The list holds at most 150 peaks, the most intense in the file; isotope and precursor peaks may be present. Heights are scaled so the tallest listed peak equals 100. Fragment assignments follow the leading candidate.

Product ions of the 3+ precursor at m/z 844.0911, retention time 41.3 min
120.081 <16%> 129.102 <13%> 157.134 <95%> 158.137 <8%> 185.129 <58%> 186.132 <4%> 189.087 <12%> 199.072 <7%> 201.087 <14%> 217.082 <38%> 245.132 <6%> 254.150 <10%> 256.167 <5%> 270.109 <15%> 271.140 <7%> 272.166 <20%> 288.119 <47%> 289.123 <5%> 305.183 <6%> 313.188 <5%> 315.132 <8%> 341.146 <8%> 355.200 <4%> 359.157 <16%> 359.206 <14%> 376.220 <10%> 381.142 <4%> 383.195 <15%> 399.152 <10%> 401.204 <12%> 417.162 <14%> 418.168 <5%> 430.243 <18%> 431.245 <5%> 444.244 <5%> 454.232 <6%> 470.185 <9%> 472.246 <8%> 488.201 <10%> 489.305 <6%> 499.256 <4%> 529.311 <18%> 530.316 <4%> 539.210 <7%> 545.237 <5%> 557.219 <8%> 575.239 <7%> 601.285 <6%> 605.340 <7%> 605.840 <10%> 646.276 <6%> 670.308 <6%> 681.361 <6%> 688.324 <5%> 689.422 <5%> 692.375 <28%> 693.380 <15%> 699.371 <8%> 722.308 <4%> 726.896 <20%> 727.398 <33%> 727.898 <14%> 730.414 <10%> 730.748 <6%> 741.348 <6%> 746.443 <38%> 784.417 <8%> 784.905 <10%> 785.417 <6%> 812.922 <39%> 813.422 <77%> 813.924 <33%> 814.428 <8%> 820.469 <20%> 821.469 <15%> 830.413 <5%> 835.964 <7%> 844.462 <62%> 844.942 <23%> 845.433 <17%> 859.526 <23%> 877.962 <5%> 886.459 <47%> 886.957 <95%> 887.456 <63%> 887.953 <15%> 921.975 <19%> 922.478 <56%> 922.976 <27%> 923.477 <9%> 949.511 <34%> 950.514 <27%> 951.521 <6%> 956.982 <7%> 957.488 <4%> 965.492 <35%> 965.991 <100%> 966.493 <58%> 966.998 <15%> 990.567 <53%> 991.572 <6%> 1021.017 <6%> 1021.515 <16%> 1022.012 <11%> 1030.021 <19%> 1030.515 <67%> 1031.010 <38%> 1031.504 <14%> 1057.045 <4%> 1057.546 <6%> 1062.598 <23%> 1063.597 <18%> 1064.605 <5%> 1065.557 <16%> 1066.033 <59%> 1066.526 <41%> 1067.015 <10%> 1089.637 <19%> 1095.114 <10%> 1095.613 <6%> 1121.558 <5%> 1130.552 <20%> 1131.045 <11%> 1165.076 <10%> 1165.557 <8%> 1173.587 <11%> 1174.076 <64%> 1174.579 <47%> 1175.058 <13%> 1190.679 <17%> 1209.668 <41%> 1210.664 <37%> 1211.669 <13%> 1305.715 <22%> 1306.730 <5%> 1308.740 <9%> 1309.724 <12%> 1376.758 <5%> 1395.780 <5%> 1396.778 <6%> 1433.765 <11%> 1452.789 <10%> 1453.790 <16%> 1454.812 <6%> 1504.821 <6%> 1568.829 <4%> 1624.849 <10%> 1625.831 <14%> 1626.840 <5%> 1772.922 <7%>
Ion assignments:
359.206 y3
430.243 y4
529.311 y5
692.375 y6
820.469 y7
949.511 y8
1062.598 y9
1209.668 y10
605.340 y10^2
1308.740 y11
1395.780 y12
1452.789 y13
726.896 y13^2
784.417 y14^2
1624.849 y15
812.922 y15^2
886.459 y16^2
921.975 y17^2
965.492 y18^2
1030.021 y19^2
1173.587 y22^2
185.129 b2
272.166 b3
401.204 b4
472.246 b5
601.285 b6
688.324 b7
956.982 y18-NH3^2
1021.017 y19-H2O^2
1021.515 y19-NH3^2
1121.558 y21-NH3^2
1165.076 y22-NH3^2
254.150 b3-H2O
383.195 b4-H2O
454.232 b5-H2O
670.308 b7-H2O
741.348 b8-H2O
157.134 a2
444.244 a5
270.109 internal-SEA-H2O
288.119 internal-SEA
355.200 internal-VASP
359.157 internal-AESA
417.162 internal-SEAE
120.081 imm. F
158.137 a2 isotope
186.132 b2 isotope
289.123 internal-SEA isotope
418.168 internal-SEAE isotope
431.245 y4 isotope
530.316 y5 isotope
693.380 y6 isotope
727.398 y13^2 isotope
727.898 y13^2 2nd isotope
821.469 y7 isotope
886.957 y16^2 isotope
887.456 y16^2 2nd isotope
887.953 y16^2 3rd isotope
950.514 y8 isotope
951.521 y8 2nd isotope
957.488 y18-NH3^2 isotope
1022.012 y19-NH3^2 isotope
1063.597 y9 isotope
1064.605 y9 2nd isotope
1210.664 y10 isotope
1211.669 y10 2nd isotope
1396.778 y12 isotope
1453.790 y13 isotope
Match: AISEAESAFGDGSVFIEKYVASPR [secure]
Mods: none
Theoretical neutral mass: 2529.2387 Da
Bond coverage: 20 of 23
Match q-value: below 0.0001
Protein: Pyruvate carboxylase (Celly_2420, F0RHH1)
Protein's organism: Cellulophaga lytica
Neutral mass: 2529.251 Da
Stretches of unproven order: A1-I2, S22-R24

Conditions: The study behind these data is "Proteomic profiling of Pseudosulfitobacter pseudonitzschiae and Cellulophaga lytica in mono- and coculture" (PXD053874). The study's record names Cellulophaga lytica and Pseudosulfitobacter pseudonitzschiae. Conditions of this sample: material: cells from agar colonies; medium: RMAR agar (1.2% agar). Proteins were digested with trypsin. Fragmentation by HCD; spectra measured on Orbitrap Exploris 480.